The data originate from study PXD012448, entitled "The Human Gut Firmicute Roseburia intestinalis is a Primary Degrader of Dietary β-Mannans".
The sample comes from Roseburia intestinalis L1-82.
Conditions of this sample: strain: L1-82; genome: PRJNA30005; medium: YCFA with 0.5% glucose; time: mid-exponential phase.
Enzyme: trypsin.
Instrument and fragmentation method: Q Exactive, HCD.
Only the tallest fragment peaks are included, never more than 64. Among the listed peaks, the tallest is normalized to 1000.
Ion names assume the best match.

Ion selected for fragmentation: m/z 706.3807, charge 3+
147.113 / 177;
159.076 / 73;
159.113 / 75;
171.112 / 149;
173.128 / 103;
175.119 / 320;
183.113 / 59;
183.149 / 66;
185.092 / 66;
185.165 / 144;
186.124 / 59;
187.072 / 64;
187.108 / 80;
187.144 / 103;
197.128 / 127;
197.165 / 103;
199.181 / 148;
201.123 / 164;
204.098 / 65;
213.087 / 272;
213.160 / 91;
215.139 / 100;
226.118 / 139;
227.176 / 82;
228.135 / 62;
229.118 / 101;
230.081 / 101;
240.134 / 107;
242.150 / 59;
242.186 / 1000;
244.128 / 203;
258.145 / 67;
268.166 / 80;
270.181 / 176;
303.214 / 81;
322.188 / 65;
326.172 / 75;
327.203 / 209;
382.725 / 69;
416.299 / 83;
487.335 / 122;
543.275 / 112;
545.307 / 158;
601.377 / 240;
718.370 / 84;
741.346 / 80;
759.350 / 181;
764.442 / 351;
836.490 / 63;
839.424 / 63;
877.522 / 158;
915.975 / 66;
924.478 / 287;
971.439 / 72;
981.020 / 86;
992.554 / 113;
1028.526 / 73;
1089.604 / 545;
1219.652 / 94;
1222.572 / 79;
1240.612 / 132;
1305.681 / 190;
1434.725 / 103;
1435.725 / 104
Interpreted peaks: 242.19 a2, 1089.60 y9, 764.44 y6, 175.12 y1, 924.48 y16++, 213.09 internal-PD, 601.38 y5, 327.20 b3, 244.13 internal-DK, 1305.68 y11, 270.18 b2, 201.12 internal-LD-CO, 545.31 y9++, 877.52 y7, 171.11 internal-IG, 1240.61 b11, 487.34 y4, 992.55 y8, 240.13 internal-KE-H2O, 1435.73 y12 iso1, 1434.73 y12, 229.12 internal-LD, 981.02 y17++, 416.30 y3, 303.21 y2, 326.17 internal-PDI, 1028.53 b9, 382.73 y6++, 258.15 internal-KE, 185.09 internal-PD-CO, 839.42 y14++
Best hit: [Carbamidomethyl]-VIGLDKESEPDIYNAIKR (90%)
Modifications: carbamidomethylation on the N-terminus
Elemental formula: C93H153N25O31
Precursor mass error: +1.8 ppm
Explained intensity: 66%
Protein: Phosphoenolpyruvate carboxykinase (ATP) (pckA, C7GDF5)
Residues: 283-300
Taxon: Roseburia intestinalis
Measured neutral mass: 2116.120 Da
Order not fixed by the main ion series: D5-K6, S8-E9